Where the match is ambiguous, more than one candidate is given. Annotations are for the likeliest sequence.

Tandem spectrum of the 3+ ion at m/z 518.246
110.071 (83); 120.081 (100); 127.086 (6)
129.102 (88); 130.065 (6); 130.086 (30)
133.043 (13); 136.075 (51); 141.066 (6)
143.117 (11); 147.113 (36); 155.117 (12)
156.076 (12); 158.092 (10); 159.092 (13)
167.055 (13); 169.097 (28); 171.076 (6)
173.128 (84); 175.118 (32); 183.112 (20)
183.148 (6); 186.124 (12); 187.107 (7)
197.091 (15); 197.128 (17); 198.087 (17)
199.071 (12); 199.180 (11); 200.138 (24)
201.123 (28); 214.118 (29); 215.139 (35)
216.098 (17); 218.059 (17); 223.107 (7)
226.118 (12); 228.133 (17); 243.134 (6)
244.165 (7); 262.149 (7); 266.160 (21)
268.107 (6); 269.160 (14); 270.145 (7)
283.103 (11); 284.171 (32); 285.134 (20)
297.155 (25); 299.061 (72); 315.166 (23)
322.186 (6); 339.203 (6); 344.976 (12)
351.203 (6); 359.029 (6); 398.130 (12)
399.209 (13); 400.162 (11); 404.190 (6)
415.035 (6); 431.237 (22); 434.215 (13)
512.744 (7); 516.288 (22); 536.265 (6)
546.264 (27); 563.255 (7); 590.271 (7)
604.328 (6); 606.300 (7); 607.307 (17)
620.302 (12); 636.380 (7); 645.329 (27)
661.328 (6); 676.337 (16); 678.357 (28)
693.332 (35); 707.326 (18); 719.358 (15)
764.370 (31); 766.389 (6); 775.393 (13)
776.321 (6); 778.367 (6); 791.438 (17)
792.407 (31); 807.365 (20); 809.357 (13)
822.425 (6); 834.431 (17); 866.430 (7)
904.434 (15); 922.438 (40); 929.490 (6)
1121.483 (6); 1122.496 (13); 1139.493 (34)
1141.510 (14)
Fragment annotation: y1 +K = 147.113, y2 +H = 284.171, y3 +F = 431.237, y4 +D = 546.264, y5 +F = 693.332, y6 +A = 764.370, y8 +GT = 922.438, y10 +GC[Carbamidomethyl] = 1139.493, b2 +VN = 214.118, b3 +T = 315.166, b11 = 1122.496, y1-H2O = 129.102, y1-NH3 = 130.086, y2-H2O = 266.160, y8-H2O = 904.434, y10-H2O = 1121.483, b2-NH3 = 197.091, b3-H2O = 297.155, a2 = 186.124, internal DFH = 400.162, immonium H = 110.071, immonium F = 120.081, immonium C(cam) = 133.043
Sequence: VNTVGC[Carbamidomethyl]GTAFDFHK
Chance of being right: 99%
Modified residues: carbamidomethylation on C6
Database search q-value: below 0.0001
Organism: Mytilus edulis
Neutral mass: 1551.716 Da
Stretches of unproven order: V1-N2, G5-C6, G7-T8

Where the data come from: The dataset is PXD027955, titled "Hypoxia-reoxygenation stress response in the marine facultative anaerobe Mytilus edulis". Sample organism: Mytilus edulis. Sample details: material: digestive gland mitochondria; extract: phosphoprotein enrichment; treatment: hypoxia-reoxygenation (10 min anoxia, 15 min reoxygenation). Enzyme used for proteolysis: trypsin. Measurements were performed with Q Exactive as the instrument.